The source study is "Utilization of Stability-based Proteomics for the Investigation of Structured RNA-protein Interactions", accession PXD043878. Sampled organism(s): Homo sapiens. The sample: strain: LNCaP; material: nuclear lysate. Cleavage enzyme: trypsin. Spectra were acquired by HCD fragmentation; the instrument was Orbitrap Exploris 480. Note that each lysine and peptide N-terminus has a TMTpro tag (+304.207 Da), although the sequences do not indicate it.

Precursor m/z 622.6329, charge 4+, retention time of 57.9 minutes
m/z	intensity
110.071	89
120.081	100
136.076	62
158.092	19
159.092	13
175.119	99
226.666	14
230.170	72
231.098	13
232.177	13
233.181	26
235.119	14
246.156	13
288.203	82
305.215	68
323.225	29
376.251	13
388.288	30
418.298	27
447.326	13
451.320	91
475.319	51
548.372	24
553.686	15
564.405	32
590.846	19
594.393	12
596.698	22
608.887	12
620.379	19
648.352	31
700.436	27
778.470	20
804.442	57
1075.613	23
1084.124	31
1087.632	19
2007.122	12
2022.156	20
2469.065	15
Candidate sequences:
1) KGGKEFVEAVLELR: 90%
Modifications: only the fixed ones | Chemical formula: C95[13C]21H194N22[15N]6O30 | Cleavages seen: 6 of 13 | Protein match: Core histone macro-H2A.1 (MACROH2A1, O75367) | Protein positions: 233-246 | Precursor neutral mass: 2486.502 Da | Order taken from the database: K1-E5, F6-V7, V10-E12
Matched peaks: immonium F = 120.081, y1 = 175.119, y2 = 288.203, whole tag = 305.215, y6 = 700.436, y9 = 1075.613, b8 3+ = 596.698, y1-NH3 = 158.092, b9 3+ = 620.379, b7 3+ = 553.686